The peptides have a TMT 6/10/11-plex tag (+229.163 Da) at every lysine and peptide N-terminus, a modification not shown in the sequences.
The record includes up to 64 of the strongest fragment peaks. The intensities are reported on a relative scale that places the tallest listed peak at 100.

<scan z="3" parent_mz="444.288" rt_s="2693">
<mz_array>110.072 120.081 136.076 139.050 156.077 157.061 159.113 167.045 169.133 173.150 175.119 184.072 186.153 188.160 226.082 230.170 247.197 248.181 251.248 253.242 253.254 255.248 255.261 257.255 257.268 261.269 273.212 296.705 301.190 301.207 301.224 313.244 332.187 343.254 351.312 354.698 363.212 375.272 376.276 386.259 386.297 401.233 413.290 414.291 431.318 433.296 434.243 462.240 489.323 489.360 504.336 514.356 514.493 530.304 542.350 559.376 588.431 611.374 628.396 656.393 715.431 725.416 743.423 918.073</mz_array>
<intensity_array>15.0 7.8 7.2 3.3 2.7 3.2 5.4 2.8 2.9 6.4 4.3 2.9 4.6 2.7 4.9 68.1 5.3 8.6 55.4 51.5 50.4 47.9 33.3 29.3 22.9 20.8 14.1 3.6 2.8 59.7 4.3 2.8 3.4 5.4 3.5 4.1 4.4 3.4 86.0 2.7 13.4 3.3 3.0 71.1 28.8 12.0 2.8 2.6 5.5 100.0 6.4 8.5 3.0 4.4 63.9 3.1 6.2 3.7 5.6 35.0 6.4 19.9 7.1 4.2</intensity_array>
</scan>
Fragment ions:
376.276  y(1)+ +K
489.360  y(2)+ +L
588.431  y(3)+ +V
301.207  b(1)+ +A
414.291  b(2)+ +L
542.350  b(3)+ +Q
656.393  b(4)+ +N
743.423  b(5)+ +S
725.416  b(5)-H2O+
273.212  a(1)+
386.297  a(2)+
514.356  a(3)+
628.396  a(4)+
715.431  a(5)+
230.170  whole tag
Proposed sequence: ALQNSVLK
ID confidence: 0.99
Formula: C54[13C]8H109N13[15N]2O16; Monoisotopic mass: 1329.8386 Da; Bond coverage: 7 of 7; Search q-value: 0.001; Order not fixed by the main ion series: none

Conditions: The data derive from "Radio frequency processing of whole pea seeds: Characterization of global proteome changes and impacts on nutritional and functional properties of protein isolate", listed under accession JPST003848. The sample material stems from Lathyrus oleraceus subsp. oleraceus. enzyme=trypsin. The spectra were recorded on Q Exactive.